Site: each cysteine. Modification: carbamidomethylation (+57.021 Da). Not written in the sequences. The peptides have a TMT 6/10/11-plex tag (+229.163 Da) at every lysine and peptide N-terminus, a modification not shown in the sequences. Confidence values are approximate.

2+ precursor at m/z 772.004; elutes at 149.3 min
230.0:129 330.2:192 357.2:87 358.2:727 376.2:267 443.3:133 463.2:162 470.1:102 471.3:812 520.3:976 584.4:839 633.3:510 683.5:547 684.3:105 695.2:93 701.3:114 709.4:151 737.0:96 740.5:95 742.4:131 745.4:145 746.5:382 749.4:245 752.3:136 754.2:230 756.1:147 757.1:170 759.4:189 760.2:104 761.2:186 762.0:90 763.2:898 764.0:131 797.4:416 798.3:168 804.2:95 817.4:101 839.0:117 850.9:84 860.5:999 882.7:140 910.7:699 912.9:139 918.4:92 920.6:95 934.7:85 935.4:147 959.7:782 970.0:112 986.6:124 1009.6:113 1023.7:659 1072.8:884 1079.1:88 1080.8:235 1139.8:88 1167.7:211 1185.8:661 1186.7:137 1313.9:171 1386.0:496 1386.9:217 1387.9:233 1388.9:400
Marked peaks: 376.2 [y1], 463.2 [y2], 520.3 [y3], 633.3 [y4], 746.5 [y5], 860.5 [y6], 959.7 [y7], 1072.8 [y8], 1185.8 [y9], 358.2 [b1], 471.3 [b2], 584.4 [b3], 683.5 [b4], 797.4 [b5], 910.7 [b6], 1023.7 [b7], 1080.8 [b8], 1167.7 [b9], 330.2 [a1], 443.3 [a2], 763.2 [precursor-H2O^2+], 684.3 [b4 isotope], 798.3 [b5 isotope], 1186.7 [y9 isotope]
Hits:
1) QIIVNLLGSK	99%
Modifications: only the fixed ones | Elemental formula: C65[13C]8H129N15[15N]2O18 | Calculated monoisotopic mass: 1541.9911 Da | Share of listed intensity explained: 68% | Source protein: Synaptojanin-1 (SYNJ1, O43426) | Position in protein: 296-305 | Organism: Homo sapiens | Precursor neutral mass: 1541.993 Da | Order taken from the database: none

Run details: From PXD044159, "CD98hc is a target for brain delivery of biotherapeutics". This one is from Homo sapiens. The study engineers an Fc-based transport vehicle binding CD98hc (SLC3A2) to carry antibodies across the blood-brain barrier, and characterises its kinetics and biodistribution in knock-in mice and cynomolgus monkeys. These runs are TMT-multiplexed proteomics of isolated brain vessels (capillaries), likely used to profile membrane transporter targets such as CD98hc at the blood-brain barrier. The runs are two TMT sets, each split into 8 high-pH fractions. The digest was prepared with trypsin. The instrument was Orbitrap Fusion, and the fragmentation method was CID. The fragment scans are low resolution (about ±0.5 m/z).